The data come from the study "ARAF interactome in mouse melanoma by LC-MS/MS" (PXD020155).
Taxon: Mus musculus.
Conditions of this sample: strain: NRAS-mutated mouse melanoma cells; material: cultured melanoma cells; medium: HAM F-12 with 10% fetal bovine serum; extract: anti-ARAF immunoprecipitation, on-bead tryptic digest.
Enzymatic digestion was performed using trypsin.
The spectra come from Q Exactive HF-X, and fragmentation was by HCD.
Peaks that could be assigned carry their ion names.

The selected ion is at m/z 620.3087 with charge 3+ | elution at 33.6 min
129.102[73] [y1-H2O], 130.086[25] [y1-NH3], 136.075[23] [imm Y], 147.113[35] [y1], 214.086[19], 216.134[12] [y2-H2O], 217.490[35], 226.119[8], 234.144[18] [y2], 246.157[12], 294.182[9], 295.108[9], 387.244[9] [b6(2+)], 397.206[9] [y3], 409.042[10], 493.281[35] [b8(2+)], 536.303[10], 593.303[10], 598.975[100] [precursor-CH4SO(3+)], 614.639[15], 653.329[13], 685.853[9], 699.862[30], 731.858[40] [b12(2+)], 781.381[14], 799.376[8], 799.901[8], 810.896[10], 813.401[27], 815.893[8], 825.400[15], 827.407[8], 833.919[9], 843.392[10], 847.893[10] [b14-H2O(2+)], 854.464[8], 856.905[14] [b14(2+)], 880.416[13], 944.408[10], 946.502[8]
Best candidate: FLRSIRPDNM[Oxidation]SEYSK
Confidence: good
Calculated mass: 1857.9043 Da; Precursor mass error: -0.0 ppm; Bond coverage: 5 of 14; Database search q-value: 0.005; Order not shown by the fragments: F1-R6, P7-D8, N9-E12